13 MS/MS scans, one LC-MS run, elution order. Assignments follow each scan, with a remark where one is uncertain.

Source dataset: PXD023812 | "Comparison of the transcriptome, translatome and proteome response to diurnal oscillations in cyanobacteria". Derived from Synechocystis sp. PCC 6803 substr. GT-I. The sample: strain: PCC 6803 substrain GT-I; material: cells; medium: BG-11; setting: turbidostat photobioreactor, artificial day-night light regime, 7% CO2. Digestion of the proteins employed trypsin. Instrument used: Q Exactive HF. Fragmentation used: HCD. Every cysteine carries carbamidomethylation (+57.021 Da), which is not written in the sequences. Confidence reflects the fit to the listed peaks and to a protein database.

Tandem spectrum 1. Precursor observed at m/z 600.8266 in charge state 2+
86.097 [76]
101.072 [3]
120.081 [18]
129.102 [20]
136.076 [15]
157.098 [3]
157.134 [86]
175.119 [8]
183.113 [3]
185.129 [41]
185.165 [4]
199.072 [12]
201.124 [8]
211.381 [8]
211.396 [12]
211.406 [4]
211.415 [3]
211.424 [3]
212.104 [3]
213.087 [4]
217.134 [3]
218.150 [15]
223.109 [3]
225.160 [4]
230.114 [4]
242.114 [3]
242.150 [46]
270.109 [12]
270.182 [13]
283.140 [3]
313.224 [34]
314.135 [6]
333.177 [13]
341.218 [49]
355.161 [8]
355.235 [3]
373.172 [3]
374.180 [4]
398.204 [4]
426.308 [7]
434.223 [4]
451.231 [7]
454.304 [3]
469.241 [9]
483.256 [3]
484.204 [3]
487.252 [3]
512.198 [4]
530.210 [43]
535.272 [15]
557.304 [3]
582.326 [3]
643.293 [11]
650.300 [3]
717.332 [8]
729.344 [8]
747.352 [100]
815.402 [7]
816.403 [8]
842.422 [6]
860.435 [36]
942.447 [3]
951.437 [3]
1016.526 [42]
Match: AIGVIPDTTN[+0.9840]AK
Match confidence: 0.99
Theoretical neutral mass: 1199.6398 Da
Precursor error: -0.9 ppm
Explained intensity: 76%
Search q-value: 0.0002
Interpreted peaks: 86.097 [immonium L/I] | 129.102 [y1-H2O] | 157.098 [int GV] | 157.134 [a2] | 185.129 [b2] | 201.124 [y2-NH3] | 213.087 [int PD] | 218.150 [y2] | 242.150 [b3] | 270.182 [int IGV] | 313.224 [a4] | 314.135 [int PDT] | 333.177 [y3] | 341.218 [b4] | 374.180 [y7++] | 426.308 [a5] | 434.223 [y4] | 454.304 [b5] | 530.210 [int PDTTN[+0.9840]] | 535.272 [y5] | 650.300 [y6] | 729.344 [y7-H2O] | 747.352 [y7] | 842.422 [y8-H2O] | 860.435 [y8] | 1016.526 [y10]

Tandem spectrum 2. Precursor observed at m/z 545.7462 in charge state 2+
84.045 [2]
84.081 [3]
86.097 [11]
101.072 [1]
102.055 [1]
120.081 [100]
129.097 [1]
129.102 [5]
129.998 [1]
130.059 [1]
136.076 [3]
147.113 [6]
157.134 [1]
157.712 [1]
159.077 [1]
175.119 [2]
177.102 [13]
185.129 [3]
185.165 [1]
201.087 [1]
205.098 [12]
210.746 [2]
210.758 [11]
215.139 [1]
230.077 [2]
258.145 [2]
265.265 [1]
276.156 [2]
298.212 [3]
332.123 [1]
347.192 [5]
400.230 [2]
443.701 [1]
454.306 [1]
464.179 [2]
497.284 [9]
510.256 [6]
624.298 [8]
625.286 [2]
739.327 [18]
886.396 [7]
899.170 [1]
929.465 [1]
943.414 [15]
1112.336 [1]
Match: FGFN[+0.9840]NYAEK
Match confidence: 0.65
Could also be: FGFNN[+0.9840]YAEK - 0.35
These differ only in where the modification sits.
Interpreted peaks, assuming the first: 84.045 [immonium E-H2O] | 84.081 [immonium K-NH3] | 102.055 [immonium E] | 120.081 [immonium F] | 129.102 [y1-H2O] | 136.076 [immonium Y] | 147.113 [y1] | 177.102 [a2] | 201.087 [int AE] | 205.098 [b2] | 230.077 [int N[+0.9840]N] | 258.145 [y2-H2O] | 276.156 [y2] | 347.192 [y3] | 443.701 [y7++] | 464.179 [int N[+0.9840]NYA] | 510.256 [y4] | 624.298 [y5] | 739.327 [y6] | 886.396 [y7] | 943.414 [y8]

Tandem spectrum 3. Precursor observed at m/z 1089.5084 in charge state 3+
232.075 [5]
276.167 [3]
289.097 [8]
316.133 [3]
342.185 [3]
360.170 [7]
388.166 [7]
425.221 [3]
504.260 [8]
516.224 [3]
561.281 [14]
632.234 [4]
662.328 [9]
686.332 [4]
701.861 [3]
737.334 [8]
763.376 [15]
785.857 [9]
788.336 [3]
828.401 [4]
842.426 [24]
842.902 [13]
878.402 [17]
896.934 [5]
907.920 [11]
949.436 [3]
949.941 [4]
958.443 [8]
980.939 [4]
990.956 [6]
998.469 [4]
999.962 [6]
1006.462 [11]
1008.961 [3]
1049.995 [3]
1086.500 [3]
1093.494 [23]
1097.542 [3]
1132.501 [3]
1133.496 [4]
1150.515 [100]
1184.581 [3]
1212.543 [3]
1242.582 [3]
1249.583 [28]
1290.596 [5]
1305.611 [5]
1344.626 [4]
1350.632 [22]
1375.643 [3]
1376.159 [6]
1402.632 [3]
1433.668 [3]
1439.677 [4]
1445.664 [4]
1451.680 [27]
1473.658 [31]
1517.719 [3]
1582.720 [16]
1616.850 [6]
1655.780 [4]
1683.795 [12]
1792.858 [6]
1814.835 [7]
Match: ACGVQGIRPGTSCEPIMTTVGSQDTTGPMTR isolated at M+1
Match confidence: 0.99
Theoretical neutral mass: 3264.4996 Da
Explained intensity: 88%
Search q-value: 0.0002
Interpreted peaks: 232.075 [b2] | 276.167 [y2] | 289.097 [b3] | 342.185 [int PIM] | 360.170 [a4] | 388.166 [b4] | 504.260 [y4] | 516.224 [b5] | 561.281 [y5] | 632.234 [int PGTSCE] | 662.328 [y6] | 686.332 [b7] | 737.334 [b14++] | 763.376 [y7] | 785.857 [b15++] | 842.426 [b8] | 878.402 [y8] | 896.934 [y17++] | 907.920 [b17++] | 949.436 [b18-H2O++] | 949.941 [b18-H2O++ M+1] | 958.443 [b18++] | 999.962 [b19-H2O++] | 1006.462 [y9] | 1008.961 [b19++] | 1049.995 [b20-NH3++] | 1093.494 [y10] | 1097.542 [b11] | 1132.501 [y11-H2O] | 1133.496 [y11-NH3] | 1150.515 [y11] | 1184.581 [b12] | 1212.543 [y23++] | 1249.583 [y12] | 1290.596 [y24++] | 1344.626 [b13] | 1350.632 [y13] | 1375.643 [y26++] | 1433.668 [y14-H2O] | 1439.677 [y27++] | 1445.664 [a14] | 1451.680 [y14] | 1473.658 [b14] | 1517.719 [y29++] | 1582.720 [y15] | 1683.795 [b16] | 1792.858 [y17] | 1814.835 [b17]

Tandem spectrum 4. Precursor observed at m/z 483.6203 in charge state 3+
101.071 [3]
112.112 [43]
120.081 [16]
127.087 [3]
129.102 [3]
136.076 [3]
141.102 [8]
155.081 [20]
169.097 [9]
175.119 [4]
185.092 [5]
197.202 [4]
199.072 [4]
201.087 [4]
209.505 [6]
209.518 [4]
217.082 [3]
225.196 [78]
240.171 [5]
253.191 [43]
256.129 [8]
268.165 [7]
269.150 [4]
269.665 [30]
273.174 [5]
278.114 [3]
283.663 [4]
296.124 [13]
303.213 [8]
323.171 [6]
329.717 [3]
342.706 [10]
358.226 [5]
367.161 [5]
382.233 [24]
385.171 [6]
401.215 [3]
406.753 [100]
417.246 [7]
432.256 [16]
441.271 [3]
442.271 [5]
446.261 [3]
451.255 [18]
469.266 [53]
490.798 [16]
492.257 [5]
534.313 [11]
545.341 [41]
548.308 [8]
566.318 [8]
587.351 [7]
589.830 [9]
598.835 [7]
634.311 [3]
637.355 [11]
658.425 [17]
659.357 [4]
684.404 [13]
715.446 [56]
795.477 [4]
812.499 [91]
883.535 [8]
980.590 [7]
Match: [+26.0157]-LLESPAPGIIERK
Match confidence: 0.90
Theoretical neutral mass: 1447.8399 Da
Precursor error: -0.5 ppm
Explained intensity: 83%
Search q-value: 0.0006
Interpreted peaks: 112.112 [a1] | 127.087 [int PG-CO] | 129.102 [y1-H2O] | 141.102 [int PA-CO] | 155.081 [int PG] | 169.097 [int PA] | 185.092 [int SP] | 199.072 [int ES-H2O] | 217.082 [int ES] | 225.196 [a2] | 253.191 [b2] | 256.129 [int SPA] | 268.165 [int PGI] | 273.174 [y4++] | 303.213 [y2] | 323.171 [int PAPG] | 329.717 [y5++] | 358.226 [y6++] | 382.233 [b3] | 385.171 [int ESPA] | 406.753 [y7++] | 432.256 [y3] | 441.271 [a4] | 442.271 [y8++] | 451.255 [b4-H2O] | 469.266 [b4] | 490.798 [y9++] | 534.313 [y10++] | 545.341 [y4] | 548.308 [b5-H2O] | 566.318 [b5] | 589.830 [y11-H2O++] | 598.835 [y11++] | 637.355 [b6] | 658.425 [y5] | 715.446 [y6] | 795.477 [y7-NH3] | 812.499 [y7] | 883.535 [y8] | 980.590 [y9]

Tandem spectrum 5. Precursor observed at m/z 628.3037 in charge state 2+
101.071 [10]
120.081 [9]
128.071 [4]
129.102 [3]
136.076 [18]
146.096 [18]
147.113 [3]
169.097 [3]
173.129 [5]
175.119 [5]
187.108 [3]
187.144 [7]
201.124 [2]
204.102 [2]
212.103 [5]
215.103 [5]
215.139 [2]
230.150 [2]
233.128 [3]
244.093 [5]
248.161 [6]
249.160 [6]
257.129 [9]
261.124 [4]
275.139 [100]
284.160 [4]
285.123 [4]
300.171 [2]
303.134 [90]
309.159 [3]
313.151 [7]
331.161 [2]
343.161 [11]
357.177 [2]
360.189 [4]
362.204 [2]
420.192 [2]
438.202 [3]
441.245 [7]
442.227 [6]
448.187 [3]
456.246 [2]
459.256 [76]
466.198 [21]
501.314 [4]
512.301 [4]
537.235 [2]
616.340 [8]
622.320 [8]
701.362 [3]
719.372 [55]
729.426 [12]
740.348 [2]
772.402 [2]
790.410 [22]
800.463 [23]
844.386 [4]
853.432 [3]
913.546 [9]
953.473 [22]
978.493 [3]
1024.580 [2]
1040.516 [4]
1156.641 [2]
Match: [+26.0157]-EFYAPYPNTK
Match confidence: 0.90
Theoretical neutral mass: 1254.5921 Da
Precursor error: +0.6 ppm
Explained intensity: 73%
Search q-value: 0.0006
Interpreted peaks: 120.081 [immonium F] | 128.071 [a1] | 129.102 [y1-H2O] | 136.076 [immonium Y] | 147.113 [y1] | 169.097 [int AP] | 212.103 [int PN] | 230.150 [y2-H2O] | 233.128 [int PY-CO] | 248.161 [y2] | 261.124 [int PY] | 275.139 [a2] | 285.123 [b2-H2O] | 303.134 [b2] | 313.151 [int PNT] | 360.189 [y6++] | 362.204 [y3] | 438.202 [a3] | 441.245 [y4-H2O] | 442.227 [y4-NH3] | 448.187 [b3-H2O] | 459.256 [y4] | 466.198 [b3] | 537.235 [b4] | 622.320 [y5] | 701.362 [y6-H2O] | 719.372 [y6] | 772.402 [y7-H2O] | 790.410 [y7] | 953.473 [y8]

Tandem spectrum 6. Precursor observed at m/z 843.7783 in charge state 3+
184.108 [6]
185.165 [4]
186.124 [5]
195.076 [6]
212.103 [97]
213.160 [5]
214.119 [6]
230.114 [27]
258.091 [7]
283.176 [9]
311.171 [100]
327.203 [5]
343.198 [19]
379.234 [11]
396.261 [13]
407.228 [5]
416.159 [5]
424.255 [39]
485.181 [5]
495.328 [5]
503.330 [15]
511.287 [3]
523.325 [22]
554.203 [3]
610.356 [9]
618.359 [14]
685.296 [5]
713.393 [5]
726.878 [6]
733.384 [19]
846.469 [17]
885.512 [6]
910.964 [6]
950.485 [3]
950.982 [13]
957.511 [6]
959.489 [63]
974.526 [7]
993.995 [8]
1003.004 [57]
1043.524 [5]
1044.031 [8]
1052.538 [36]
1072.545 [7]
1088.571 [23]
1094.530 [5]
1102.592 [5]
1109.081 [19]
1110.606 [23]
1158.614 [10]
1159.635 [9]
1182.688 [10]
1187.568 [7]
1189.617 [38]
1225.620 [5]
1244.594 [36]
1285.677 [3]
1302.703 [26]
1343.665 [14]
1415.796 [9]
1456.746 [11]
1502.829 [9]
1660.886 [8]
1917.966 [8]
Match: PNVIVSPCGTSLLTNQIDDSLRK isolated at M+2
Match confidence: 0.99
Theoretical neutral mass: 2526.3112 Da
Explained intensity: 78%
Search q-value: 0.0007
Interpreted peaks: 184.108 [a2] | 185.165 [int VI-CO] | 186.124 [int NV-CO] | 195.076 [b2-NH3] | 212.103 [b2] | 213.160 [int VI] | 214.119 [int NV] | 258.091 [int PC] | 283.176 [a3] | 311.171 [b3] | 327.203 [int NVI] | 396.261 [a4] | 407.228 [b4-NH3] | 416.159 [int PCGT] | 424.255 [b4] | 495.328 [a5] | 503.330 [y4] | 523.325 [b5] | 610.356 [b6] | 618.359 [y5] | 733.384 [y6] | 846.469 [y7] | 910.964 [y16++] | 950.485 [y17-H2O++] | 950.982 [y17-NH3++] | 959.489 [y17++] | 974.526 [y8] | 993.995 [y18-H2O++] | 1003.004 [y18++] | 1044.031 [y19-NH3++] | 1052.538 [y19++] | 1088.571 [y9] | 1094.530 [b11-H2O] | 1109.081 [y20++] | 1158.614 [y21++] | 1189.617 [y10] | 1225.620 [b12] | 1285.677 [y11-NH3] | 1302.703 [y11] | 1415.796 [y12] | 1502.829 [y13] | 1660.886 [y15] | 1917.966 [y17]

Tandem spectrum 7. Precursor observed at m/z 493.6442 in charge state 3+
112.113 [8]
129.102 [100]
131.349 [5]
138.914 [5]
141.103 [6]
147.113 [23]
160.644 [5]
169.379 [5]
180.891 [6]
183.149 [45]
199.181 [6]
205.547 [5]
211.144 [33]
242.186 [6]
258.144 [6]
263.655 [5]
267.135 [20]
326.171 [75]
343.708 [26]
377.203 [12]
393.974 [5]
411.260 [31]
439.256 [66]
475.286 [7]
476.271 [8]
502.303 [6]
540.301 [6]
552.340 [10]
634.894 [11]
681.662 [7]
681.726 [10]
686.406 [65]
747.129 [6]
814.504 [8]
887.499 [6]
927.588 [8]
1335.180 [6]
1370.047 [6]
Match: [+26.0157]-LADLIIKPIVTEK
Match confidence: 0.90
Theoretical neutral mass: 1477.9120 Da
Precursor error: -0.8 ppm
Explained intensity: 81%
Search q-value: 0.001
Interpreted peaks: 112.113 [a1] | 129.102 [y1-H2O] | 147.113 [y1] | 183.149 [a2] | 211.144 [b2] | 242.186 [int IK] | 258.144 [y2-H2O] | 326.171 [b3] | 343.708 [y6++] | 377.203 [y3] | 411.260 [a4] | 439.256 [b4] | 476.271 [y4] | 540.301 [int PIVTE] | 552.340 [b5] | 634.894 [y11++] | 686.406 [y6] | 814.504 [y7] | 927.588 [y8]

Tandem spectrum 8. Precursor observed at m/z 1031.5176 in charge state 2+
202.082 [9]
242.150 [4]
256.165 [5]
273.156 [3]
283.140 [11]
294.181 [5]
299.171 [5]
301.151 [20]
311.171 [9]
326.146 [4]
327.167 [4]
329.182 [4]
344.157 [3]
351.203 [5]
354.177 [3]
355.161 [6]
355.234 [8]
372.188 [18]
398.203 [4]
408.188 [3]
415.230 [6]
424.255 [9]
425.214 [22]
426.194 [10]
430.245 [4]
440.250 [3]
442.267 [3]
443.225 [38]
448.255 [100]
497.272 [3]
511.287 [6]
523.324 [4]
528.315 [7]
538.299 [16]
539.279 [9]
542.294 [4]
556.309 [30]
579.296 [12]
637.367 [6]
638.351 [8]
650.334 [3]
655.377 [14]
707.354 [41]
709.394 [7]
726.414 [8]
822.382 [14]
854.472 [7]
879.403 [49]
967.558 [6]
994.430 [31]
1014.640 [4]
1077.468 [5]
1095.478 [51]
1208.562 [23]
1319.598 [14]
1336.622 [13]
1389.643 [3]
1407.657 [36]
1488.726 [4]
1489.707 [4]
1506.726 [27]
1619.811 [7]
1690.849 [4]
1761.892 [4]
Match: NSVAAIVAQITN[+0.9840]GN[+0.9840]GAMPGFK
Match confidence: 0.99
Theoretical neutral mass: 2061.0201 Da
Precursor error: +0.3 ppm
Explained intensity: 92%
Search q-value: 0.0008
Interpreted peaks: 202.082 [b2] | 242.150 [int QI] | 256.165 [int AAI] | 273.156 [a3] | 283.140 [b3-H2O] | 294.181 [y2] | 299.171 [int VAQ] | 301.151 [b3] | 329.182 [int SVAA] | 351.203 [y3] | 354.177 [b4-H2O] | 355.161 [b4-NH3] | 355.234 [int VAAI] | 372.188 [b4] | 415.230 [a5] | 425.214 [b5-H2O] | 426.194 [b5-NH3] | 430.245 [y4-H2O] | 443.225 [b5] | 448.255 [y4] | 528.315 [a6] | 538.299 [b6-H2O] | 539.279 [b6-NH3] | 556.309 [b6] | 579.296 [y5] | 637.367 [b7-H2O] | 638.351 [b7-NH3] | 650.334 [y6] | 655.377 [b7] | 707.354 [y7] | 709.394 [b8-NH3] | 726.414 [b8] | 822.382 [y8] | 854.472 [b9] | 879.403 [y9] | 967.558 [b10] | 994.430 [y10] | 1077.468 [y11-H2O] | 1095.478 [y11] | 1208.562 [y12] | 1319.598 [y13-NH3] | 1336.622 [y13] | 1389.643 [y14-H2O] | 1407.657 [y14] | 1488.726 [y15-H2O] | 1489.707 [y15-NH3] | 1506.726 [y15] | 1619.811 [y16] | 1690.849 [y17] | 1761.892 [y18]

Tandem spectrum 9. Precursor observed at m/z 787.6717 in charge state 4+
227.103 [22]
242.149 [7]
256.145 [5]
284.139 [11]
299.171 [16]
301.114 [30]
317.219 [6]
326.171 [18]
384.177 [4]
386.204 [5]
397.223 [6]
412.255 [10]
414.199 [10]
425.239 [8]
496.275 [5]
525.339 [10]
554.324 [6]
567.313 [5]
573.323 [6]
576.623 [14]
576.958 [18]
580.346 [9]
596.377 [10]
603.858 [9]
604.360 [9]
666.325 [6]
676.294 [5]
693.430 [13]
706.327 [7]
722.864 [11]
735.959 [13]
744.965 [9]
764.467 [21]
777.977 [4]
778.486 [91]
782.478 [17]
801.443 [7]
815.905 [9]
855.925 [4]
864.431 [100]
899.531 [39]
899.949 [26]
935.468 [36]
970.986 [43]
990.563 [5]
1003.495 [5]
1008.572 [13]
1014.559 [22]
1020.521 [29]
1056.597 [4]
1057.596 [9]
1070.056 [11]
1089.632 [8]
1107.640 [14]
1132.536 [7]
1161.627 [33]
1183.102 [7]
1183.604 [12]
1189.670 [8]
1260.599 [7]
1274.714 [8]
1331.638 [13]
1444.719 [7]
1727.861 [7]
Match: LGQLLASVPEVVAAAPWLAQESDRCPALGK isolated at M+1
Match confidence: 0.99
Theoretical neutral mass: 3145.6594 Da
Explained intensity: 63%
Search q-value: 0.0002
Interpreted peaks: 227.103 [int PE] | 242.149 [int QL] | 256.145 [int PW-CO] | 284.139 [int PW] | 299.171 [b3] | 317.219 [y3] | 326.171 [int VPE] | 397.223 [int PWL] | 412.255 [b4] | 425.239 [int VPEV] | 496.275 [int PEVVA] | 525.339 [b5] | 567.313 [int PEVVAA] | 576.623 [y15+++] | 576.958 [y15+++ M+1] | 596.377 [b6] | 666.325 [y12++] | 722.864 [y13++] | 764.467 [b8-H2O] | 782.478 [b8] | 801.443 [y7] | 815.905 [y14++] | 855.925 [y15-NH3++] | 864.431 [y15++] | 899.949 [y16++] | 935.468 [y17++] | 970.986 [y18++] | 990.563 [b10-H2O] | 1003.495 [y9] | 1008.572 [b10] | 1020.521 [y19++] | 1070.056 [y20++] | 1089.632 [b11-H2O] | 1107.640 [b11] | 1132.536 [y10] | 1183.102 [y22++] | 1183.604 [y22++ M+1] | 1260.599 [y11] | 1331.638 [y12] | 1444.719 [y13] | 1727.861 [y15]

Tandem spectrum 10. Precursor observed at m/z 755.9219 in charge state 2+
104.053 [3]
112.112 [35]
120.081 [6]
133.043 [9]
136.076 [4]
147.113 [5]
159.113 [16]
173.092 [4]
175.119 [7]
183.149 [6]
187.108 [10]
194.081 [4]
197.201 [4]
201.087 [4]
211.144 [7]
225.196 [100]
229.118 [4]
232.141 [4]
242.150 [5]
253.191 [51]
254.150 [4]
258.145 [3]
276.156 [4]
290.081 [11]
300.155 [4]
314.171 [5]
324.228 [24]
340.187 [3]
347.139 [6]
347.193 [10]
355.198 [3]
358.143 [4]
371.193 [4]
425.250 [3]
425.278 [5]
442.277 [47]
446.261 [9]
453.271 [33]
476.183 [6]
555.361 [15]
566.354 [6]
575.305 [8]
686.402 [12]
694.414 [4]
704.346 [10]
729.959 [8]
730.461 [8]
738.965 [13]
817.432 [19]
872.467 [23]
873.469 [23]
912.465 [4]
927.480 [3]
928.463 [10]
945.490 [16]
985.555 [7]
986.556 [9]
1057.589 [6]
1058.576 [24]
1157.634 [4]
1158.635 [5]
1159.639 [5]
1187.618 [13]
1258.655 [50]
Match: [+26.0157]-LLAELQLEEVAEK
Match confidence: 0.80
Could also be: another sequence or form - 0.20
Interpreted peaks: 112.112 [a1] | 147.113 [y1] | 173.092 [int AE-CO] | 201.087 [int AE] | 225.196 [a2] | 229.118 [int EV] | 242.150 [int LQ] | 253.191 [b2] | 258.145 [y2-H2O] | 276.156 [y2] | 300.155 [int EVA] | 314.171 [int LAE] | 324.228 [b3] | 347.193 [y3] | 371.193 [int ELQ] | 425.278 [a4] | 446.261 [y4] | 453.271 [b4] | 566.354 [b5] | 575.305 [y5] | 694.414 [b6] | 704.346 [y6] | 817.432 [y7] | 927.480 [y8-H2O] | 928.463 [y8-NH3] | 945.490 [y8] | 1058.576 [y9] | 1187.618 [y10] | 1258.655 [y11]

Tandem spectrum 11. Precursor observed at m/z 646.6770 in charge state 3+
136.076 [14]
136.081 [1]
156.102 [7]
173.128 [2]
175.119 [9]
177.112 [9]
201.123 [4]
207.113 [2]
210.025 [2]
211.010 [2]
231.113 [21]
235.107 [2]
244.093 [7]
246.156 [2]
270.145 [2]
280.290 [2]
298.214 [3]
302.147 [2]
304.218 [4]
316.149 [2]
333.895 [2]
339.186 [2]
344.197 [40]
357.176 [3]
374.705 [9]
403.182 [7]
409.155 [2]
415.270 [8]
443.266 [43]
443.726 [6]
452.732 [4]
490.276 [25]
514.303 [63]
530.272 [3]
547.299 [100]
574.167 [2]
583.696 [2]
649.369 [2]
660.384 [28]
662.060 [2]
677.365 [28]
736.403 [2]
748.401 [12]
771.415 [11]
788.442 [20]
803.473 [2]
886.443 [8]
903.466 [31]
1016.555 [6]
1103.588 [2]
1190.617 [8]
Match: [+26.0157]-FGLVAYASSLDQIGPFAR
Match confidence: 0.90
Theoretical neutral mass: 1937.0047 Da
Precursor error: +2.3 ppm
Explained intensity: 90%
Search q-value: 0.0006
Interpreted peaks: 136.076 [immonium Y] | 173.128 [int SL-CO] | 175.119 [y1] | 201.123 [int SL] | 207.113 [int AY-CO] | 231.113 [b2] | 235.107 [int AY] | 244.093 [int DQ] | 246.156 [y2] | 302.147 [int GPF] | 316.149 [int SLD] | 344.197 [b3] | 357.176 [int LDQ] | 403.182 [int SSLD] | 415.270 [a4] | 443.266 [b4] | 443.726 [y8-NH3++] | 490.276 [y4] | 514.303 [b5] | 530.272 [y5-NH3] | 547.299 [y5] | 649.369 [a6] | 660.384 [y6] | 677.365 [b6] | 748.401 [b7] | 771.415 [y7-NH3] | 788.442 [y7] | 886.443 [y8-NH3] | 903.466 [y8] | 1016.555 [y9] | 1103.588 [y10] | 1190.617 [y11]

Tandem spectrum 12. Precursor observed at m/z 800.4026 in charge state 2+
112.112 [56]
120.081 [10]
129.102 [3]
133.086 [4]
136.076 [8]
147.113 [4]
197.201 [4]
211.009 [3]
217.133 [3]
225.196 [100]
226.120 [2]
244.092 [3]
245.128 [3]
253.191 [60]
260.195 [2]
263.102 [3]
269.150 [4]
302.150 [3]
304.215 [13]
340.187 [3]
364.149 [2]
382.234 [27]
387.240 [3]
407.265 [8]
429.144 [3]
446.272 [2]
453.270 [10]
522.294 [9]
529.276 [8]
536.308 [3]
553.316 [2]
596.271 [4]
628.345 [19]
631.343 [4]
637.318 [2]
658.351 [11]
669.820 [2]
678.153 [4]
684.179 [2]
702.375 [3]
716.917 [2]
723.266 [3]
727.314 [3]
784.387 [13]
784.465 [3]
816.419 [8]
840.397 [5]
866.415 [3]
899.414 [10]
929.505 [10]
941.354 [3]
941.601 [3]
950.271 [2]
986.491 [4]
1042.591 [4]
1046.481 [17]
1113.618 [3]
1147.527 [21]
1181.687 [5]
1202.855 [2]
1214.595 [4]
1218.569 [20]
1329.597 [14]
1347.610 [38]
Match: [+26.0157]-ILEATFDFDDFIK
Match confidence: 0.70
Could also be: another sequence or form - 0.30
Interpreted peaks: 112.112 [a1] | 120.081 [immonium F] | 129.102 [y1-H2O] | 147.113 [y1] | 225.196 [a2] | 253.191 [b2] | 260.195 [y2] | 263.102 [int FD] | 364.149 [int TFD] | 382.234 [b3] | 407.265 [y3] | 453.270 [b4] | 522.294 [y4] | 536.308 [b5-H2O] | 637.318 [y5] | 784.387 [y6] | 816.419 [b7] | 899.414 [y7] | 1046.481 [y8] | 1147.527 [y9] | 1218.569 [y10] | 1329.597 [y11-H2O] | 1347.610 [y11]

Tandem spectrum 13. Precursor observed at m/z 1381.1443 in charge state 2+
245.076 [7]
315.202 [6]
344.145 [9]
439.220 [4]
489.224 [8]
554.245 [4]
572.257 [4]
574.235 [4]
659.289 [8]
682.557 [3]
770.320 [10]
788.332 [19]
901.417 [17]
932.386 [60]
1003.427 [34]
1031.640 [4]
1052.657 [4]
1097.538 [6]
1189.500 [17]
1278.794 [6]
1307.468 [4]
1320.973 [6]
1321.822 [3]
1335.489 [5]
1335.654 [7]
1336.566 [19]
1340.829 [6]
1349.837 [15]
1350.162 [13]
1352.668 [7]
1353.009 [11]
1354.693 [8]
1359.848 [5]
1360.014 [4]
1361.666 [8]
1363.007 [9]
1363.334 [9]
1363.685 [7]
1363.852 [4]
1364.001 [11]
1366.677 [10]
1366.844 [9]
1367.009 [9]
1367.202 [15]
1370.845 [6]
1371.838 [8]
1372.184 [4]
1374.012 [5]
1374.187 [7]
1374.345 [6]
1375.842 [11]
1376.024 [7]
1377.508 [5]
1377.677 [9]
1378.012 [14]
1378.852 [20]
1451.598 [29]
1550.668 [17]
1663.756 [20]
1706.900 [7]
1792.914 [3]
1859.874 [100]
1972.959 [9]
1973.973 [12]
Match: EDVLDSELPVLVDFWAPWCGPCR isolated at M+1
Match confidence: 0.99
Theoretical neutral mass: 2759.2724 Da
Explained intensity: 56%
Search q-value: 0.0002
Interpreted peaks: 245.076 [b2] | 344.145 [b3] | 439.220 [b4-H2O] | 489.224 [y4] | 554.245 [b5-H2O] | 572.257 [b5] | 659.289 [b6] | 770.320 [b7-H2O] | 788.332 [b7] | 901.417 [b8] | 932.386 [y7] | 1003.427 [y8] | 1097.538 [b10] | 1189.500 [y9] | 1336.566 [y10] | 1451.598 [y11] | 1550.668 [y12] | 1663.756 [y13] | 1859.874 [y15] | 1972.959 [y16] | 1973.973 [y16 M+1]